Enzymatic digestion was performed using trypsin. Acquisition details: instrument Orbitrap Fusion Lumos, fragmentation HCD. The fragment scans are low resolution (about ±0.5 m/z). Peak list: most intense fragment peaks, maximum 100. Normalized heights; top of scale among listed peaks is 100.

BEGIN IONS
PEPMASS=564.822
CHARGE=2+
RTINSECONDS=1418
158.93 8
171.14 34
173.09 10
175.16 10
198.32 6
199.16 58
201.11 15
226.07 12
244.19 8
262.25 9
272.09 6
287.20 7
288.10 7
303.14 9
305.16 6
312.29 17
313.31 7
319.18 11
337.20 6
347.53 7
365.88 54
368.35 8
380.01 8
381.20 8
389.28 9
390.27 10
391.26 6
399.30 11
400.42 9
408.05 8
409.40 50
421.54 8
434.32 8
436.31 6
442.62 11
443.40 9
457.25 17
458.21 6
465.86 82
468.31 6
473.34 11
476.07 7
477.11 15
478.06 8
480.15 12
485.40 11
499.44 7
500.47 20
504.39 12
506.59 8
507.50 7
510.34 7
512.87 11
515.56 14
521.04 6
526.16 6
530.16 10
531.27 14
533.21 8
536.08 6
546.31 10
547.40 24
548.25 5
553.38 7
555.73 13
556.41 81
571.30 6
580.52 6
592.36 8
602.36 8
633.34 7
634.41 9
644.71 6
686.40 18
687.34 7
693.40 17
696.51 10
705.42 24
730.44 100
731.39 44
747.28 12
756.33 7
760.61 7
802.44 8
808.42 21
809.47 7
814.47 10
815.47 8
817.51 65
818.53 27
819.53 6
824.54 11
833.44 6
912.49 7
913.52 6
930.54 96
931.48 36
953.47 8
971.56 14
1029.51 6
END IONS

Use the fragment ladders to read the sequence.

At charge 2+, a precursor m/z of 564.822 gives a neutral mass of 1127.629 Da.

With water plus a proton (19.018) as the starting point, the y ladder from the C-terminus reads:
y2 303.14: +284.12 = a gap (could be F + H, or H + M(+15.99), or K/Q + R, in either order)
y4 504.39: +201.25 = a gap (could be N + S, in either order)
y5 633.34: +128.95 = E
y6 730.44: +97.10 = P
y7 817.51: +87.07 = S
y8 930.54: +113.03 = L/I
y9 1029.51: +98.97 = V
End of the y ladder to MH+: 99.13 = V

b ions in order from the N-terminus, measured from a proton (1.007):
b2 199.16: +198.15 = a gap (could be P + T, or V + V, in either order)
b3 312.29: +113.13 = L/I
b4 399.30: +87.01 = S

Combined: VVLSPE[201.25][284.12]. These steps give only the mass of each gap. Each L may be isoleucine.

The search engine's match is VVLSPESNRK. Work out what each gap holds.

- SN: calculated 201.075, observed 201.25
- RK: calculated 284.196, observed 284.12
The peptide's calculated mass is 1127.630 Da.

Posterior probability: 0.99
Labelled peaks: 303.14 is y2 +RK, 504.39 is y4 +SN, 633.34 is y5 +E, 730.44 is y6 +P, 365.88 is y6 2+, 817.51 is y7 +S, 409.40 is y7 2+, 930.54 is y8 +L, 465.86 is y8 2+, 1029.51 is y9 +V, 515.56 is y9 2+, 199.16 is b2 +VV, 312.29 is b3 +L, 399.30 is b4 +S, 912.49 is y8-H2O, 381.20 is b4-H2O, 808.42 is b8-H2O, 171.14 is a2, 555.73 is precursor-H2O 2+, 731.39 is y6 iso1, 818.53 is y7 iso1, 931.48 is y8 iso1